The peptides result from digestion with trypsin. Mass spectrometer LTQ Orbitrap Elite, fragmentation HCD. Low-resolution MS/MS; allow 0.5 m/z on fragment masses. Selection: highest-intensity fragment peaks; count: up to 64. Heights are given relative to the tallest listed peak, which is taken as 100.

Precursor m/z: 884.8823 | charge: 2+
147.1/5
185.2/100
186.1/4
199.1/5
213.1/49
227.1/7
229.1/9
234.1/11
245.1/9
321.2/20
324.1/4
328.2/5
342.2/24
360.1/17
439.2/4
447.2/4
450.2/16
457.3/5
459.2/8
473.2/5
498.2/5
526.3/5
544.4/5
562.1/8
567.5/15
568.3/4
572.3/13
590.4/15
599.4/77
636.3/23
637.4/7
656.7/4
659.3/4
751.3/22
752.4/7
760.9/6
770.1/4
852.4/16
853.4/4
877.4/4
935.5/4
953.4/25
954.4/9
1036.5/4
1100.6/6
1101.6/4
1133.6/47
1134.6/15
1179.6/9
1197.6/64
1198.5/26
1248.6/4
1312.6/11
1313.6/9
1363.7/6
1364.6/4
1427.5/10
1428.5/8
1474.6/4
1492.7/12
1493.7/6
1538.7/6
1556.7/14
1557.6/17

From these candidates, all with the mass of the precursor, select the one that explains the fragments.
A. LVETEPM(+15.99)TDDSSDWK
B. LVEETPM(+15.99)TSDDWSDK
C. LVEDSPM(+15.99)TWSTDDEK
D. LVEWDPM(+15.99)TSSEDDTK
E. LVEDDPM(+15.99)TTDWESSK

Choice E, LVEDDPM(+15.99)TTDWESSK. Compare the matched b and y ions: 11 for A, 11 for B, 10 for C, 5 for D and 20 for E.

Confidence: 99%
Fragment matches: 147.1 [y1]; 234.1 [y2]; 321.2 [y3]; 450.2 [y4]; 636.3 [y5]; 751.3 [y6]; 852.4 [y7]; 953.4 [y8]; 1100.6 [y9]; 1197.6 [y10]; 599.4 [y10++]; 1312.6 [y11]; 656.7 [y11++]; 1427.5 [y12]; 1556.7 [y13]; 213.1 [b2]; 342.2 [b3]; 457.3 [b4]; 572.3 [b5]; 1133.6 [b10]; 935.5 [y8-H2O]; 1179.6 [y10-H2O]; 590.4 [y10-H2O++]; 1538.7 [y13-H2O]; 324.1 [b3-H2O]; 439.2 [b4-H2O]; 185.2 [a2]; 544.4 [a5]; 637.4 [y5 isotope]; 752.4 [y6 isotope]; 853.4 [y7 isotope]; 954.4 [y8 isotope]; 1101.6 [y9 isotope]; 1134.6 [b10 isotope]; 1198.5 [y10 isotope]; 1313.6 [y11 isotope]; 1428.5 [y12 isotope]; 1557.6 [y13 isotope]